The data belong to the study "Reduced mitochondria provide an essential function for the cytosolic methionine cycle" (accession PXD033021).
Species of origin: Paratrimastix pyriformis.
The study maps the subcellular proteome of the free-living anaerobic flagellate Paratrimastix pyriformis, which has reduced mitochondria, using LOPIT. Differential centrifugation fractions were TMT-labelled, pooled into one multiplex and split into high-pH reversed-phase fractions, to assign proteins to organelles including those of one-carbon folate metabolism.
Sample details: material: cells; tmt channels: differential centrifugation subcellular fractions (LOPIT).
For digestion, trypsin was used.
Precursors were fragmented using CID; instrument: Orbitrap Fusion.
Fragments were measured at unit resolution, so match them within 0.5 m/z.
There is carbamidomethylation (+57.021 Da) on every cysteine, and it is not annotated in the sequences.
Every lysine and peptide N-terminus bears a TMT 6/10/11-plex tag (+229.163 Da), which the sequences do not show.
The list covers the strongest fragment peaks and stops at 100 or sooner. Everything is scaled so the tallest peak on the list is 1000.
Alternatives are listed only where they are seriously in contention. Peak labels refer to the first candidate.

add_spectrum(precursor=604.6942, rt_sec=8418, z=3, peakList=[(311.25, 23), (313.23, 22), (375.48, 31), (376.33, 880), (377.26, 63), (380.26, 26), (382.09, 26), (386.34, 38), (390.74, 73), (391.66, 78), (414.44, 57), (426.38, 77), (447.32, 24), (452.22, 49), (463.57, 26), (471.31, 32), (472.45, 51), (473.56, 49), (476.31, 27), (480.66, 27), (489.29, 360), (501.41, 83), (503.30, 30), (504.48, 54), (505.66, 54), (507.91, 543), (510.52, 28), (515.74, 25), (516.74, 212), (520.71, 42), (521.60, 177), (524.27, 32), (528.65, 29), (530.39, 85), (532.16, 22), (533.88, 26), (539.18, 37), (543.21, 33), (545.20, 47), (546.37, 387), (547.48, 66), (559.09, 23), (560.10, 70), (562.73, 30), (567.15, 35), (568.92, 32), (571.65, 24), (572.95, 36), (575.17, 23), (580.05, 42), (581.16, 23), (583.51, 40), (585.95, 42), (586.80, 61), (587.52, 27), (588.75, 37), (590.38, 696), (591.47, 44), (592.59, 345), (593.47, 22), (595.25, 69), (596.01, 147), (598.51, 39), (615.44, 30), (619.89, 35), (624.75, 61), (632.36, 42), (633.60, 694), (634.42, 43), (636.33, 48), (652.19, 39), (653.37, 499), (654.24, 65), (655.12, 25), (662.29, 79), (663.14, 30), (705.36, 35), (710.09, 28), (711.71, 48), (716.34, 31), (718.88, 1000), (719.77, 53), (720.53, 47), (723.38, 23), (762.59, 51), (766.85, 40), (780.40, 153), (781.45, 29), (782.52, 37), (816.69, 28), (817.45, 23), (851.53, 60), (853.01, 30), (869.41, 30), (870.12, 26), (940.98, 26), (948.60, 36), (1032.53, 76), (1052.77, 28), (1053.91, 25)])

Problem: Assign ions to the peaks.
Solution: y1 = 376.33 | y1 13C = 377.26 | y2 = 489.29 | b3 = 501.41 | b8-H2O^2 = 507.91 | b8^2 = 516.74 | y3 = 546.37 | y3 13C = 547.48 | b9^2 = 590.38 | y4 = 633.60 | y4 13C = 634.42 | b11-H2O^2 = 653.37 | b12^2 = 718.88 | y5 = 780.40 | y5 13C = 781.45 | b6 = 782.52 | b8 = 1032.53

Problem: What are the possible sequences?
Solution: TGLPIASYFSGLK - 99%

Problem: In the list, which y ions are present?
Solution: y1, y2, y3, y4 and y5.

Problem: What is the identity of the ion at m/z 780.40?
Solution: The signal at m/z 780.40 corresponds to y5, namely the last 5 residues (FSGLK), charge 1+.